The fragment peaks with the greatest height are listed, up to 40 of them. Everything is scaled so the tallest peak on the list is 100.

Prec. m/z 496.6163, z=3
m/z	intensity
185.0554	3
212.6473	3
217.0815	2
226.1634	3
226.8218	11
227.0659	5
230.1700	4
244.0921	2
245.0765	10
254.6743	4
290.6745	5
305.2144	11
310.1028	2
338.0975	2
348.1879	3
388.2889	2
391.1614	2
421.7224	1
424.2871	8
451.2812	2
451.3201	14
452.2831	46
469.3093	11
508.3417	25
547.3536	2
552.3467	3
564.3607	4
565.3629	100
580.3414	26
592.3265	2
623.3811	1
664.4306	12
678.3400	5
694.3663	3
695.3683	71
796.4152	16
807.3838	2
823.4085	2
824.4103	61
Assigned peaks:
217.08 → int DE-CO
226.16 → y1^2+
227.07 → int DE-H2O
244.09 → int QD
245.08 → int DE
254.67 → y2^2+
305.21 → intact tag
424.29 → a1
451.32 → y1
452.28 → b1
508.34 → y2
547.35 → y3-H2O
552.35 → a2
565.36 → y3
580.34 → b2
664.43 → y4
678.34 → b3-NH3
695.37 → b3
796.42 → a4
807.38 → b4-NH3
824.41 → b4
Sequence: [+304.2071]-FQDEVGGK[+304.2071]
Probability correct: 99%
PTMs: a TMTpro tag on the N-terminus and a TMTpro tag on K8
Elemental formula: C54[13C]14H108N12[15N]4O20
Theoretical neutral mass: 1486.8277 Da
Explained intensity: 87%
Cleavages seen: 7 of 7
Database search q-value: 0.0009
Observed mass: 1486.827 Da

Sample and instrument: Digestion: trypsin. For these measurements the instrument was Orbitrap Fusion Lumos.